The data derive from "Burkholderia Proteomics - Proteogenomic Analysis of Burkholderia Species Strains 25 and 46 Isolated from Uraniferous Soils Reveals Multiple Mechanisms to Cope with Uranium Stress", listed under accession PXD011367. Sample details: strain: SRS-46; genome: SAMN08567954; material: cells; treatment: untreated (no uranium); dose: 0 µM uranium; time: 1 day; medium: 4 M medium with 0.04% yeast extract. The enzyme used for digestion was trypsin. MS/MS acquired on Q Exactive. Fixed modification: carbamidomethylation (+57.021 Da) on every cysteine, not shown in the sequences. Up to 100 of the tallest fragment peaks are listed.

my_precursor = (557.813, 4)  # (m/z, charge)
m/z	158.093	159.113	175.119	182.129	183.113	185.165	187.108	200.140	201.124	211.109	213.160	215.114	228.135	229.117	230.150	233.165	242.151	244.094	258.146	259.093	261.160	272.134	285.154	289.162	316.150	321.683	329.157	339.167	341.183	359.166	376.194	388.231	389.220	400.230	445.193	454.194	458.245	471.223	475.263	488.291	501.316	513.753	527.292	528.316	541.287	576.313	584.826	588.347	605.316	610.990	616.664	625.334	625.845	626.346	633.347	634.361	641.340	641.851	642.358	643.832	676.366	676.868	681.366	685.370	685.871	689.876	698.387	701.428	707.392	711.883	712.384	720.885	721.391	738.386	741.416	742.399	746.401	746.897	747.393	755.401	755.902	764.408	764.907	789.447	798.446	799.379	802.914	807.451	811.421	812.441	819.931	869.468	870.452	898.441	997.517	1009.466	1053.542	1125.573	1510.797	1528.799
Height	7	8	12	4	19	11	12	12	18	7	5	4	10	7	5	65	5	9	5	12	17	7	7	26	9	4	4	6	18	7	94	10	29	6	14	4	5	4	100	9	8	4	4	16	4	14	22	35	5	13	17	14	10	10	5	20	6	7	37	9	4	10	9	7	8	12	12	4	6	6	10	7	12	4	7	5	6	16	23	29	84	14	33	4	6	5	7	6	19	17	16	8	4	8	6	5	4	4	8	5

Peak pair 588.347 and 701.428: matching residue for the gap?
The residue mass of leucine or isoleucine (L/I) is 113.084, which matches the gap of 113.081.

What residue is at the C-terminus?
Arginine, written R.

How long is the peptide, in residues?
Peptide length = 21 residues.

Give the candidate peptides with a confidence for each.
EVTKLDRPELTSASIIVSGGR
Match confidence: near certain, 99%

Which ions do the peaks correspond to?
158.093 y1-NH3+; 175.119 y1+; 201.124 a2+; 211.109 b2-H2O+; 215.114 y2-NH3+; 229.117 b2+; 272.134 y3-NH3+; 289.162 y3+; 359.166 y4-NH3+; 376.194 y4+; 475.263 y5+; 588.347 y6+; 633.347 b11-NH3++; 641.851 b11++; 676.366 b12-H2O++; 685.370 b12++; 685.871 b12++ iso1; 701.428 y7+; 711.883 b13-H2O++; 712.384 b13-H2O++ iso1; 720.885 b13++; 755.401 b14-H2O++; 764.408 b14++; 812.441 b15-NH3++

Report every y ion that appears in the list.
y1, y3, y4, y5, y6 and y7.

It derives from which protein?
Electron transfer flavoprotein subunit alpha (VL15_14635, A0A0J5WZP9, Burkholderia cepacia), residues 186 to 206 (shared; other genes: 31).

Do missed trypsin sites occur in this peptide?
1 in total, after K4.